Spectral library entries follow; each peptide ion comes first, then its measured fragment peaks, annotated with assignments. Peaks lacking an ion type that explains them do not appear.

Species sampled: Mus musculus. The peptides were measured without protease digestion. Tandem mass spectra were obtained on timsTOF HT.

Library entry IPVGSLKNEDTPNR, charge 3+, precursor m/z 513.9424
* [341.18,82] int(PVGS)
* [367.24,27] b4+
* [386.21,136] y3+
* [454.27,57] b5+
* [476.25,999] y13+++
* [487.24,140] y8++
* [487.26,216] y4+
* [527.28,27] b10++
* [582.36,62] int(PVGSLK)
* [587.30,145] y10++
* [602.29,152] y5+
* [606.81,77] y11-H2O++
* [615.81,633] y11++
* [665.34,580] y12++
* [713.87,593] y13++
* [731.33,135] y6+
* [845.38,124] y7+
* [973.48,32] y8+
Confidence: confident